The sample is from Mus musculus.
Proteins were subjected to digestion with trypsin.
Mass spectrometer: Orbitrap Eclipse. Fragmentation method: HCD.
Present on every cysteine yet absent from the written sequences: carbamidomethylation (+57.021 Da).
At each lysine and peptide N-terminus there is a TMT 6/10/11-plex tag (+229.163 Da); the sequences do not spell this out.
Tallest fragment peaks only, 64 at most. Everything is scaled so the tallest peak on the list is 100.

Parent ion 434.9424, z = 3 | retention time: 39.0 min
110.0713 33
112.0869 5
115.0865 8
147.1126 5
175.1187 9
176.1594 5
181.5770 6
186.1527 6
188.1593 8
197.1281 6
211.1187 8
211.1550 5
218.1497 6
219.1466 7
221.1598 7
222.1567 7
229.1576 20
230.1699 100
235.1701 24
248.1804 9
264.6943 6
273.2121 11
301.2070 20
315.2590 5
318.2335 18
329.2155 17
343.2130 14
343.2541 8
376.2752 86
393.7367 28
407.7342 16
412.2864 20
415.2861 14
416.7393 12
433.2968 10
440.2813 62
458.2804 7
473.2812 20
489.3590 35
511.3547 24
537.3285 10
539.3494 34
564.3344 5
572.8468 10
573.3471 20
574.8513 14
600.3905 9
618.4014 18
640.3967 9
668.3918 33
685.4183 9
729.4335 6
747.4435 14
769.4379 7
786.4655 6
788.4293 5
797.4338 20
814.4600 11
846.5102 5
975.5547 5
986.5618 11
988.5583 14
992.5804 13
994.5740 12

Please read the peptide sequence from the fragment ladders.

The precursor appears at m/z 434.9424 with charge 3+; its neutral mass is 1301.805 Da.

The y series goes from the C-terminus, and its starting value is water plus a proton (19.018):
y1 376.2752: +357.2574 = K(+229.16)
y2 489.3590: +113.0838 = L/I
y3 618.4014: +129.0424 = E
y4 747.4435: +129.0421 = E
y5 846.5102: +99.0667 = V
How far from the last y ion to MH+? 456.30 = a gap that may be A + R, or L/I + N, or Q + V, after taking off the terminal +229.16 (this step gives no order)

Stepping through the b ions from the N-terminus, beginning from a proton (1.007):
b1 301.2070: +300.1997 = A with the terminal +229.16
b ion 685.4183: +384.2113 = a gap, left open
b ion 814.4600: +129.0417 = E
(MH+ - H2O) less the final b ion: 470.34 = a gap that may be K(+229.16) + L/I (this step gives no order)

b 301.2070 plus y 846.5102 differs from the neutral mass plus two protons by 156.10 = R

The spectrum is assigned to ARVEELK, calculated mass 1301.807 Da. Note that the steps do not separate L from I.

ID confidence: high, 99%
Fragment ions: 112.0869 = imm. R-NH3, 229.1576 = b2^2+, 230.1699 = tag ion, 273.2121 = a1, 301.2070 = b1, 343.2130 = b4^2+, 376.2752 = y1, 407.7342 = b5^2+, 440.2813 = b2-NH3, 489.3590 = y2, 539.3494 = b3-NH3, 600.3905 = y3-H2O, 618.4014 = y3, 668.3918 = b4-NH3, 685.4183 = b4, 729.4335 = y4-H2O, 747.4435 = y4, 786.4655 = a5, 797.4338 = b5-NH3, 814.4600 = b5, 846.5102 = y5